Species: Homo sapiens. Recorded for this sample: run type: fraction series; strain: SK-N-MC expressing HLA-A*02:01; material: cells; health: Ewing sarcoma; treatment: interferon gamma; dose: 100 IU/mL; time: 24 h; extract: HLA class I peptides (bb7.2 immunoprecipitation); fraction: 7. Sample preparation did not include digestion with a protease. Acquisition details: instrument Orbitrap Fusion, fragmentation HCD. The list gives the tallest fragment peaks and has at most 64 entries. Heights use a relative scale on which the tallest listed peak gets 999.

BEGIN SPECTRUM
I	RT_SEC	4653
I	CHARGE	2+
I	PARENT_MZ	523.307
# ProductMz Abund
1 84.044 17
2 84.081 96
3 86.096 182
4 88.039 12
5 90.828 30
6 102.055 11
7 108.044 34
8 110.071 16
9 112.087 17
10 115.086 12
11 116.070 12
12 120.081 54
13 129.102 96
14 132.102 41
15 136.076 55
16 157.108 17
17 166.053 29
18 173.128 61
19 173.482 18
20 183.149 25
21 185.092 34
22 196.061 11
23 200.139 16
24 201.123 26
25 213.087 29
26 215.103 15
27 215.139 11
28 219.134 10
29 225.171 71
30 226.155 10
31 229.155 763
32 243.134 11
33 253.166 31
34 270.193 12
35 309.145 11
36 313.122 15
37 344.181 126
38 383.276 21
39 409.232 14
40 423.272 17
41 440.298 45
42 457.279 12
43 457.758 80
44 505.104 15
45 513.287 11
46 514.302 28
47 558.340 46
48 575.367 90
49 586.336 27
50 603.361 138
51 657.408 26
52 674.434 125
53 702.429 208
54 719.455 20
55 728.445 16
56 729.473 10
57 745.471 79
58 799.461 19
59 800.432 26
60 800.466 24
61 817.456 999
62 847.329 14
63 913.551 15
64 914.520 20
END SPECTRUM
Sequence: RLLGYVDPL
Confidence: almost certain
Modifications: none
Formula: C49H80N12O13
Monoisotopic mass: 1044.5968 Da
Share of listed intensity explained: 75%
Bond coverage: 7 of 8
Protein match: Phosphatidylethanolamine N-methyltransferase (PEMT, Q9UBM1)
Protein positions: 3-11
Species: Homo sapiens
Precursor neutral mass: 1044.599 Da
Explained peaks: 86.096 immonium L/I | 88.039 immonium D | 112.087 immonium R-NH3 | 132.102 y1 | 136.076 immonium Y | 185.092 int. DP-CO | 213.087 int. DP | 215.103 int. VD | 229.155 y2 | 253.166 b2-NH3 | 270.193 b2 | 344.181 y3 | 383.276 b3 | 409.232 b7²⁺ | 423.272 b4-NH3 | 440.298 b4 | 457.758 b8²⁺ | 514.302 precursor-H2O²⁺ | 575.367 a5 | 586.336 b5-NH3 | 603.361 b5 | 674.434 a6 | 702.429 b6 | 800.432 b7-NH3 | 817.456 b7